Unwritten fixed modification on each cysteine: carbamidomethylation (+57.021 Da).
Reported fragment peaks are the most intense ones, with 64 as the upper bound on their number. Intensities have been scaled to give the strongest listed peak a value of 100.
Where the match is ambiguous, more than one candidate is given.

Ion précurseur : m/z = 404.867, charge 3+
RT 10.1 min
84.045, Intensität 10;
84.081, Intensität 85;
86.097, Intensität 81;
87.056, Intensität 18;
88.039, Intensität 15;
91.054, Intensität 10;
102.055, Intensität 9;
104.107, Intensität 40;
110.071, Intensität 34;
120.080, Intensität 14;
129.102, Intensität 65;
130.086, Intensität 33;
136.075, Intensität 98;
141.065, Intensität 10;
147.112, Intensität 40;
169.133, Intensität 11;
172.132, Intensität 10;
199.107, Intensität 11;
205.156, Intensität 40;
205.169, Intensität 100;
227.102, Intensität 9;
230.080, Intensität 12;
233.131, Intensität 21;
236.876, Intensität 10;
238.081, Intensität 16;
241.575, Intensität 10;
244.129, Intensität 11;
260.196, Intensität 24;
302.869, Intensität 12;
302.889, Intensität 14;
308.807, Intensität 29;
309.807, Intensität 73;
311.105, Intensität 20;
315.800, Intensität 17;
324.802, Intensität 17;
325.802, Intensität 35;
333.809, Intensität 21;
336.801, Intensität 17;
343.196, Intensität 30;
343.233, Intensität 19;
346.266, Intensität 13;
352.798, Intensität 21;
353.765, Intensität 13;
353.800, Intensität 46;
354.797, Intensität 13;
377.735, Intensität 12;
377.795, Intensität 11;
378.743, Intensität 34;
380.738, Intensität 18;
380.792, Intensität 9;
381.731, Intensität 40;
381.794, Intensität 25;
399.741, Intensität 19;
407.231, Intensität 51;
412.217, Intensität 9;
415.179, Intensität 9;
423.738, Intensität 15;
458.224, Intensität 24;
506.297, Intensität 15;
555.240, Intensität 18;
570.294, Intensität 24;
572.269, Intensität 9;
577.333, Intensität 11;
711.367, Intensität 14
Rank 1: KDVDNAYM(+15.99)IK
P(correct): 99%
Theoretical neutral mass: 1211.5856 Da
Share of listed intensity explained: 42%
Bonds covered: 8 of 9
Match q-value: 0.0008
Protein match: Keratin, type II cytoskeletal 2 epidermal (KRT2, P35908)
Residues: 287-296
Organism: Homo sapiens
Observed mass: 1211.579 Da
Explained peaks:
84.045, Intensität 10 [unassigned];
84.081, Intensität 85 [imm(K-NH3)];
86.097, Intensität 81 [imm(L/I)];
87.056, Intensität 18 [imm(N)];
88.039, Intensität 15 [imm(D)];
91.054, Intensität 10 [unassigned];
102.055, Intensität 9 [unassigned];
104.107, Intensität 40 [unassigned];
110.071, Intensität 34 [unassigned];
120.080, Intensität 14 [unassigned];
129.102, Intensität 65 [y1-H2O+];
130.086, Intensität 33 [y1-NH3+];
136.075, Intensität 98 [imm(Y)];
141.065, Intensität 10 [unassigned];
147.112, Intensität 40 [y1+];
169.133, Intensität 11 [unassigned];
172.132, Intensität 10 [unassigned];
199.107, Intensität 11 [unassigned];
205.156, Intensität 40 [unassigned];
205.169, Intensität 100 [unassigned];
227.102, Intensität 9 [b2-NH3+];
230.080, Intensität 12 [unassigned];
233.131, Intensität 21 [unassigned];
236.876, Intensität 10 [unassigned];
238.081, Intensität 16 [unassigned];
241.575, Intensität 10 [unassigned];
244.129, Intensität 11 [b2+];
260.196, Intensität 24 [y2+];
302.869, Intensität 12 [unassigned];
302.889, Intensität 14 [unassigned];
308.807, Intensität 29 [unassigned];
309.807, Intensität 73 [unassigned];
311.105, Intensität 20 [unassigned];
315.800, Intensität 17 [unassigned];
324.802, Intensität 17 [unassigned];
325.802, Intensität 35 [unassigned];
333.809, Intensität 21 [unassigned];
336.801, Intensität 17 [unassigned];
343.196, Intensität 30 [b3+];
343.233, Intensität 19 [y3-CH4SO+];
346.266, Intensität 13 [unassigned];
352.798, Intensität 21 [unassigned];
353.765, Intensität 13 [unassigned];
353.800, Intensität 46 [unassigned];
354.797, Intensität 13 [unassigned];
377.735, Intensität 12 [unassigned];
377.795, Intensität 11 [unassigned];
378.743, Intensität 34 [unassigned];
380.738, Intensität 18 [unassigned];
380.792, Intensität 9 [unassigned];
381.731, Intensität 40 [unassigned];
381.794, Intensität 25 [unassigned];
399.741, Intensität 19 [unassigned];
407.231, Intensität 51 [y3+];
412.217, Intensität 9 [unassigned];
415.179, Intensität 9 [unassigned];
423.738, Intensität 15 [unassigned];
458.224, Intensität 24 [b4+];
506.297, Intensität 15 [y4-CH4SO+];
555.240, Intensität 18 [b5-NH3+];
570.294, Intensität 24 [y4+];
572.269, Intensität 9 [b5+];
577.333, Intensität 11 [y5-CH4SO+];
711.367, Intensität 14 [unassigned]

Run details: The biological material was derived from Mus musculus. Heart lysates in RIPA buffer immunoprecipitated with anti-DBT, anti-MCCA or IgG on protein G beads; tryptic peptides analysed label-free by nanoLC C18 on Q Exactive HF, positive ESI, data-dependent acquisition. Sample details: treatment: anti-MCCA antibody pull-down. Proteolytic enzyme: trypsin. The data were collected using HCD fragmentation.